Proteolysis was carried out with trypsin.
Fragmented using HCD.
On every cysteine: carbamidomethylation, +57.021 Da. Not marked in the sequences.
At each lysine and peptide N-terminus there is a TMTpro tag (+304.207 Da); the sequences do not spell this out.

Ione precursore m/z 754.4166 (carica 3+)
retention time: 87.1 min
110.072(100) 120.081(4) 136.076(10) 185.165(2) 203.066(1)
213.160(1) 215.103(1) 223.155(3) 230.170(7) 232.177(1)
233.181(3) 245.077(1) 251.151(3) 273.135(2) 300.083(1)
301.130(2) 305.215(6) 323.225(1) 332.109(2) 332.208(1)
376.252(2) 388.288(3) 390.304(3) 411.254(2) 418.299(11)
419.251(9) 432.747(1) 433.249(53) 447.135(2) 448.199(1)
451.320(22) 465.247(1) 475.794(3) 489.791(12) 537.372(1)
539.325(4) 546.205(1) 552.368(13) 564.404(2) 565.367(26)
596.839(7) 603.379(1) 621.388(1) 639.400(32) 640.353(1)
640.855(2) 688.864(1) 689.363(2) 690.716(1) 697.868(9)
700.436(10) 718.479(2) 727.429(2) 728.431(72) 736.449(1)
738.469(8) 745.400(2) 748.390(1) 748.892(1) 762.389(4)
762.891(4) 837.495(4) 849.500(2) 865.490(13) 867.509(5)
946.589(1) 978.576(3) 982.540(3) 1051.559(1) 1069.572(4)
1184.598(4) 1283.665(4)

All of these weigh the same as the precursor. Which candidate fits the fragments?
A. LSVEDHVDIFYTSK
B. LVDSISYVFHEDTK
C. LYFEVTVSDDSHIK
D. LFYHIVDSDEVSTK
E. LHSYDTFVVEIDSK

D (LFYHIVDSDEVSTK).

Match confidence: 99%
Peak assignments: immonium H at 110.07, b3 at 728.43, b4²⁺ at 433.25, y3 at 639.40, b2 at 565.37, y1 at 451.32, y2 at 552.37, b4 at 865.49, b5²⁺ at 489.79, b1 at 418.30, immonium Y at 136.08, a3 at 700.44, b9²⁺ at 697.87, y4 at 738.47, b7²⁺ at 596.84, tag ion at 305.22, y5 at 867.51, b10²⁺+i at 762.89, a4 at 837.50, b6²⁺ at 539.33, y9 at 1283.67, y8 at 1184.60, b10²⁺ at 762.39, y7 at 1069.57, immonium F at 120.08, a1 at 390.30, y6 at 982.54, internal-HI-CO at 223.16, b5 at 978.58, internal-HI at 251.15, internal-IV-CO at 185.17, internal-YH-CO at 273.14, y5-H2O at 849.50, internal-DSDE at 447.14, internal-YH at 301.13, b9-H2O²⁺+i at 689.36, b8²⁺+i at 640.86, internal-SDE at 332.11, internal-DE at 245.08, internal-HIVD at 465.25, a2 at 537.37, internal-FYH at 448.20, y3-H2O at 621.39, internal-DS at 203.07, y7-H2O at 1051.56, b9-H2O²⁺ at 688.86, internal-VD at 215.10, b8²⁺ at 640.35, internal-IV at 213.16